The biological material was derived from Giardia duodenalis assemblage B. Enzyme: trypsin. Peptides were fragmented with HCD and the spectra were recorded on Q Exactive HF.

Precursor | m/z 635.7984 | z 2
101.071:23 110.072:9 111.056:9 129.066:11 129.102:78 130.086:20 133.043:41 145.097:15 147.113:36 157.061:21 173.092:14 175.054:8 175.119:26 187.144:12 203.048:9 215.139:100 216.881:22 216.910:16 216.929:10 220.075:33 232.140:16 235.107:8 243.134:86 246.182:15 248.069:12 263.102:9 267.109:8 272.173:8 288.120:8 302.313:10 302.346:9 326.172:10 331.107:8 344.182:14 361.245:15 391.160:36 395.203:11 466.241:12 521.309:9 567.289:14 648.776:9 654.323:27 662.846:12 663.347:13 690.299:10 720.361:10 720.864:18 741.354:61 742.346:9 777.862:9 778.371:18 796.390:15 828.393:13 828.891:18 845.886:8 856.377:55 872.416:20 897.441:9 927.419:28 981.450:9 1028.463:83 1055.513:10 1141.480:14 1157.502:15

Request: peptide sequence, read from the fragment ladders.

The neutral mass is 1269.582 Da for the 2+ precursor at m/z 635.7984.

y series, read from the C-terminus, starting from water plus a proton (19.018):
y1 175.119: +156.101 = R
y2 232.140: +57.021 = G
y3 395.203: +163.063 = Y
y4 466.241: +71.038 = A
y5 567.289: +101.048 = T
y6 654.323: +87.034 = S
y7 741.354: +87.031 = S
y8 856.377: +115.023 = D
y9 927.419: +71.042 = A
y10 1028.463: +101.044 = T
y11 1157.502: +129.039 = E
From the last y ion up to MH+: 113.09 = L/I

We read the b series from the N-terminus, starting from a proton (1.007):
b2 243.134: +242.127 = possibly E + L/I, or K + N (order not shown)
b3 344.182: +101.048 = T

With a calculated mass of 1269.584 Da, IETADSSTAYGR is the matched peptide. The masses do not tell L from I, so that choice is not read from the ladders.

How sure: 99%
Fragment matches:
- 145.10: internal TA-CO
- 173.09: internal TA
- 175.12: y1+
- 215.14: a2+
- 232.14: y2+
- 235.11: internal AY
- 243.13: b2+
- 288.12: internal TAD
- 326.17: b3-H2O+
- 344.18: b3+
- 395.20: y3+
- 466.24: y4+
- 567.29: y5+
- 654.32: y6+
- 741.35: y7+
- 856.38: y8+
- 927.42: y9+
- 1028.46: y10+
- 1157.50: y11+